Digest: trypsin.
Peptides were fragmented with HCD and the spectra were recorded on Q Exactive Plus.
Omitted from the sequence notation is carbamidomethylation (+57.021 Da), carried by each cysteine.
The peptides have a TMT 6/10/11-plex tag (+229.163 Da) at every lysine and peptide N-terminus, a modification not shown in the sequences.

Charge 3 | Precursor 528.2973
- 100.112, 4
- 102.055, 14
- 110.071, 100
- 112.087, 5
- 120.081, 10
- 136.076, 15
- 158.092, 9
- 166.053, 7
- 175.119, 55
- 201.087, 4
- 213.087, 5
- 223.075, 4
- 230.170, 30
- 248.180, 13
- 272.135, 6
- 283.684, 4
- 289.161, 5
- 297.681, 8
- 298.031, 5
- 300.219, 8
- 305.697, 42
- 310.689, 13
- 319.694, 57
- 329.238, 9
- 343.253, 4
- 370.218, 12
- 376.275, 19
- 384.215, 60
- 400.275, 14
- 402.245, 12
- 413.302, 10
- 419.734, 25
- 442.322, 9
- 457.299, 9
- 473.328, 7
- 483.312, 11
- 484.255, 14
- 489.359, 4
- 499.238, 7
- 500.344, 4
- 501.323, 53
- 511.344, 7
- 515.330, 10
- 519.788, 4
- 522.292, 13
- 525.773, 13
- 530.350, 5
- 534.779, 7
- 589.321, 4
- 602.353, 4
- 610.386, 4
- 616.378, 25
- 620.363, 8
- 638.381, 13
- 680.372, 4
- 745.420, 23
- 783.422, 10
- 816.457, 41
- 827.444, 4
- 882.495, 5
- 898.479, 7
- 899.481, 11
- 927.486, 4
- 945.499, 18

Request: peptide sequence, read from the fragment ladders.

The precursor sits at m/z 528.2973 with charge 3+, so the neutral mass is 1581.870 Da.

y fragments, read from the C-terminus, starting with one water and one proton (19.018):
y1 175.119: +156.101 = R
y2 289.161: +114.042 = N
y3 402.245: +113.084 = L/I
y4 515.330: +113.085 = L/I
y5 616.378: +101.048 = T
y6 745.420: +129.042 = E
y7 816.457: +71.037 = A
y8 945.499: +129.042 = E
End of the y ladder to MH+: 637.38 = an unresolved gap

The b series is read from the N-terminus and starts from a proton (1.007):
b2 400.275: +399.268 = a gap that may be A + V, or G + L/I, after taking off the terminal +229.16 (this step gives no order)
b3 501.323: +101.048 = T
b4 638.381: +137.058 = H

So far the sequence reads {399.268}THEAETLLNR, with masses in place of the unread parts. L stands for leucine or isoleucine, which have the same mass.

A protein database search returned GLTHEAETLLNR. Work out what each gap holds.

Gap 399.268 -> [TMT6plex]-GL (399.268)
Calculated mass 1581.868 Da; observed 1581.870 Da.

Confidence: very high
Interpreted peaks: Imm-H = 110.071, b(5)++ = 384.215, b(4)++ = 319.694, y(1)+ = 175.119, b(3)+ = 501.323, y(7)+ = 816.457, intact tag = 230.170, b(6)++ = 419.734, y(5)+ = 616.378, y(6)+ = 745.420, y(8)+ = 945.499, Imm-E = 102.055, b(2)+ = 400.275, b(7)++ = 484.255, b(8)-H2O++ = 525.773, parent-H2O+++ = 522.292, b(4)-H2O++ = 310.689, b(4)+ = 638.381, y(3)+ = 402.245, b(3)-H2O+ = 483.312, y(4)+ = 515.330, y(1)-NH3+ = 158.092, a(3)+ = 473.328, b(8)++ = 534.779, y(2)-NH3+ = 272.135, y(2)+ = 289.161, Imm-R-NH3 = 112.087, int. EA = 201.087, y(8)-H2O+ = 927.486, a(4)+ = 610.386